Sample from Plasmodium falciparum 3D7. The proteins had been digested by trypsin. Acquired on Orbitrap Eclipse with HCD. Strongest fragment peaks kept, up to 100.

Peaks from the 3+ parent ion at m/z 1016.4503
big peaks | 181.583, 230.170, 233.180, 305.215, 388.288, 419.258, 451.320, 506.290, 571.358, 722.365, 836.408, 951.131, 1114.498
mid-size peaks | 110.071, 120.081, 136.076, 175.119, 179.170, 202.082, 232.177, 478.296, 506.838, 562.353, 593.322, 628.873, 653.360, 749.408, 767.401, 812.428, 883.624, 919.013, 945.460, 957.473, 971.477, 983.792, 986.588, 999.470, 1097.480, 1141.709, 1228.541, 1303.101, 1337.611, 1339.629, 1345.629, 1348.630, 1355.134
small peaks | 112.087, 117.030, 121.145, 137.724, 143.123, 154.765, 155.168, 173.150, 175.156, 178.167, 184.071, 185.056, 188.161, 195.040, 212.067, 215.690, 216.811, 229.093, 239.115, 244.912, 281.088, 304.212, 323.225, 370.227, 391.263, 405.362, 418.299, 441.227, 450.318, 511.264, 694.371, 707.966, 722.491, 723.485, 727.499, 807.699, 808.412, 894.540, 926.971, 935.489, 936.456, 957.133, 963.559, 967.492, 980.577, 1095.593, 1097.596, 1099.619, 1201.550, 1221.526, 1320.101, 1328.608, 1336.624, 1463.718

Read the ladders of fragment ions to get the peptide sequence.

Neutral mass 3046.329 Da (precursor m/z 1016.4503, 3+).

y series from the C-terminal end, starting value H2O + H+ (19.018):
y1 451.320: +432.302 = K(+304.21)
y2 883.624: +432.304 = K(+304.21)
y4 1141.709: +258.085 = possibly E + E
What is left from the last y ion to MH+: 1905.63 = a stretch of undetermined residues

Here is the b series, read from the N-terminus and starting from a proton (1.007):
b1 419.258: +418.251 = N with the terminal +304.21
b2 506.290: +87.032 = S
b3 593.322: +87.032 = S
b4 722.365: +129.043 = E
b5 836.408: +114.043 = N
b6 999.470: +163.062 = Y
b7 1114.498: +115.028 = D
b8 1228.541: +114.043 = N

Given the precursor mass, the b ion at 1228.541 and the y ion at 1141.709 break bonds that are 678.09 apart: a stretch of undetermined residues

These steps get as far as [+304.2071]-NSSENYDN<678.09><258.085>K[+304.2071]K[+304.2071], leaving the gaps open.

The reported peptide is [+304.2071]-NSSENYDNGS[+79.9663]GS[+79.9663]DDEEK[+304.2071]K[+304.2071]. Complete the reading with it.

678.09 Da is GS[+79.9663]GS[+79.9663]DD, whose residues add up to 678.094.
258.085 Da is EE, whose residues add up to 258.085.
Calculated mass 3046.326 Da; observed 3046.329 Da.

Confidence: 99%
Assigned peaks: 451.320 [y1], 883.624 [y2], 506.838 [y3++], 1141.709 [y4], 571.358 [y4++], 628.873 [y5++], 419.258 [b1], 506.290 [b2], 593.322 [b3], 722.365 [b4], 836.408 [b5], 999.470 [b6], 1114.498 [b7], 1228.541 [b8], 562.353 [y4-H2O++], 749.408 [y8-H3PO4++], 1097.480 [b7-NH3], 391.263 [a1], 478.296 [a2], 694.371 [a4], 808.412 [a5], 971.477 [a6], 983.792 [parent-H3PO4+++], 136.076 [immonium Y], 305.215 [intact tag]